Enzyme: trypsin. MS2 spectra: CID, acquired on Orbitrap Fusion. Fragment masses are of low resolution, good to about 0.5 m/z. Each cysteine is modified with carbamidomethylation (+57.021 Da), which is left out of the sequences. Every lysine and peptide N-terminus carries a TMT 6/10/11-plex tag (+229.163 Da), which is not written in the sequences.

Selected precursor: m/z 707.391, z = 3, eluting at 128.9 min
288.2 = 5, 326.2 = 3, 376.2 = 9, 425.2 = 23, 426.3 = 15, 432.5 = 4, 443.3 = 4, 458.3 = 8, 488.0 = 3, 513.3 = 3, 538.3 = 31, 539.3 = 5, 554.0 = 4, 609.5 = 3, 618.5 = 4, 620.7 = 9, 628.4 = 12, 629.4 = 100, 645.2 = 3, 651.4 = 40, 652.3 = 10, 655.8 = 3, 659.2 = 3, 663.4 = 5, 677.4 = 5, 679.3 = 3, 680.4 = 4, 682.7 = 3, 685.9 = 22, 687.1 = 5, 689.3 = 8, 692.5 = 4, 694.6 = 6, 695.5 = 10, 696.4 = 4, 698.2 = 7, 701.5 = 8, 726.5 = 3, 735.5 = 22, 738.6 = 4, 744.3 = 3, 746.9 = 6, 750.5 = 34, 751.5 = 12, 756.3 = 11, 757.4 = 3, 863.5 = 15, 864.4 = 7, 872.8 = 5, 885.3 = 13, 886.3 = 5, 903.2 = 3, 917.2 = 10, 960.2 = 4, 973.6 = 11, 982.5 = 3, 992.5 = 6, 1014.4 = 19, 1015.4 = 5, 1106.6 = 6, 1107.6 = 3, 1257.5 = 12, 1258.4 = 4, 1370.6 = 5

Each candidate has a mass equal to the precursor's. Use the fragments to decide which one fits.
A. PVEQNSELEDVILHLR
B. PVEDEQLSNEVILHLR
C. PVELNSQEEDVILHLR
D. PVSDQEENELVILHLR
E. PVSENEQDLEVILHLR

Select D (PVSDQEENELVILHLR). Compare the matched b and y ions: 14 for A, 11 for B, 12 for C, 25 for D and 19 for E.

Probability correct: 0.99
What each peak is: 288.2: y(2) | 376.2: y(6)++ | 425.2: y(3) | 513.3: b(3) | 538.3: y(4) | 539.3: y(4) 13C | 554.0: y(9)++ | 618.5: y(10)++ | 628.4: b(4) | 629.4: b(9)++ | 651.4: y(5) | 652.3: y(5) 13C | 685.9: b(10)++ | 735.5: b(11)++ | 746.9: y(12)++ | 750.5: y(6) | 751.5: y(6) 13C | 756.3: b(5) | 757.4: b(5) 13C | 863.5: y(7) | 864.4: y(7) 13C | 885.3: b(6) | 886.3: b(6) 13C | 917.2: b(14)++ | 973.6: b(15)++ | 992.5: y(8) | 1014.4: b(7) | 1015.4: b(7) 13C | 1106.6: y(9) | 1107.6: y(9) 13C | 1257.5: b(9) | 1258.4: b(9) 13C | 1370.6: b(10)